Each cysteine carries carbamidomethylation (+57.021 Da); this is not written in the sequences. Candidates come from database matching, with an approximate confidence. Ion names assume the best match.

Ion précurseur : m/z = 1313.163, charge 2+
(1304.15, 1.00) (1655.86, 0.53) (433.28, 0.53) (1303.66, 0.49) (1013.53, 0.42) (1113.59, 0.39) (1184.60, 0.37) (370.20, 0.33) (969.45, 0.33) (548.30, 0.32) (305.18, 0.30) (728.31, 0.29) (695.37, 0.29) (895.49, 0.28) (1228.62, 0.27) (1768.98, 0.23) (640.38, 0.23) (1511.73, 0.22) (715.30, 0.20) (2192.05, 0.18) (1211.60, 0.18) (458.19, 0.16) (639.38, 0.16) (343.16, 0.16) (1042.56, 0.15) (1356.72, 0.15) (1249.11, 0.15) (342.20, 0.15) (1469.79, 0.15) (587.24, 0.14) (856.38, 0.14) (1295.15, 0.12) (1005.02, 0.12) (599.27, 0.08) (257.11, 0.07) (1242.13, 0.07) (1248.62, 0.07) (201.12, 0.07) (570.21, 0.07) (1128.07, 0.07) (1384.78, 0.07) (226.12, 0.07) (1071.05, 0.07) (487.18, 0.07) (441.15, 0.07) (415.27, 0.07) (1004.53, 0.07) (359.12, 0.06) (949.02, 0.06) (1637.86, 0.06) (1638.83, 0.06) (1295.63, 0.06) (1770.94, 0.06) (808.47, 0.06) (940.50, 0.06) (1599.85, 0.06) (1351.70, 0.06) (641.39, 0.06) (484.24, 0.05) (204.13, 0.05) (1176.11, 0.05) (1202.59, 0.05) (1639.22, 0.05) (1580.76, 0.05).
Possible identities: not identified
Measured neutral mass: 2624.311 Da

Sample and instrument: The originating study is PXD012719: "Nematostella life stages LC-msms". The biological material was derived from Nematostella vectensis. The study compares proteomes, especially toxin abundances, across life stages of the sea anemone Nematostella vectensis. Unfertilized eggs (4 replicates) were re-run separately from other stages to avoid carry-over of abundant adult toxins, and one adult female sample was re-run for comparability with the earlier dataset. The enzyme used for digestion was trypsin. Spectra were acquired by HCD fragmentation; the instrument was Q Exactive.